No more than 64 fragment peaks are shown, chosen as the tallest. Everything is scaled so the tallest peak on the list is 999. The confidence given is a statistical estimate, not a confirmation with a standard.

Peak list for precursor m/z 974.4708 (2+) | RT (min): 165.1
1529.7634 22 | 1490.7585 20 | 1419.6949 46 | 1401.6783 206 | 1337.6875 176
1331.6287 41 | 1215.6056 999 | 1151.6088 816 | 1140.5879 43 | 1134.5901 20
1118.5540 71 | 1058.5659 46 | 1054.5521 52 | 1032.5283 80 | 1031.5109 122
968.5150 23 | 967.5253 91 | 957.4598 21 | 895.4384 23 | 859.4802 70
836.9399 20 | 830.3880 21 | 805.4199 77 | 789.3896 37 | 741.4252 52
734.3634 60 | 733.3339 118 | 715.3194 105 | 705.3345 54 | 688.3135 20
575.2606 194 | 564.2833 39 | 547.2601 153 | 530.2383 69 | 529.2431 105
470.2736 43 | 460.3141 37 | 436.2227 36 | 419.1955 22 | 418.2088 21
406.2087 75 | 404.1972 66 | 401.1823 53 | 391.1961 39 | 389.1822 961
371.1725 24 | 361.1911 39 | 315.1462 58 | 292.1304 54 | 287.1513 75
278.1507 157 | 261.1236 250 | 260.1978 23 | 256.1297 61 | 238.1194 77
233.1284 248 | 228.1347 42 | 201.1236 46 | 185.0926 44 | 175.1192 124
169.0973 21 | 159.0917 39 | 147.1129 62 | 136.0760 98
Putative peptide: SAPYQWPSPEAGIELM[+15.9949]R
Confidence in the match: 0.99
Modified residues: oxidation on M16
Molecular formula: C87H130N22O27S
Calculated monoisotopic mass: 1946.9196 Da
Mass error: +3.8 ppm
Matched intensity: 72%
Protein match: Actin filament-associated protein 1-like 2 (AFAP1L2, Q8N4X5)
Annotated peaks:
- 175.1192: y1
- 564.2833: y4
- 805.4199: y7
- 1031.5109: y9
- 1118.5540: y10
- 1215.6056: y11
- 1401.6783: y12
- 1529.7634: y13
- 895.4384: y15^2+
- 256.1297: b3
- 419.1955: b4
- 547.2601: b5
- 733.3339: b6
- 830.3880: b7
- 418.2088: y3-NH3
- 741.4252: y7-CH4SO
- 967.5253: y9-CH4SO
- 1054.5521: y10-CH4SO
- 1151.6088: y11-CH4SO
- 1337.6875: y12-CH4SO
- 238.1194: b3-H2O
- 401.1823: b4-H2O
- 529.2431: b5-H2O
- 715.3194: b6-H2O
- 228.1347: a3
- 391.1961: a4
- 705.3345: a6
- 371.1725: int(WPS)
- 389.1822: int(PYQ)
- 575.2606: int(PYQW)
- 136.0760: immonium Y
- 159.0917: immonium W

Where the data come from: Sample organism: Homo sapiens. The sample: material: cell line; strain: OVSAHO. Digestion was done with trypsin. Fragmentation used: HCD.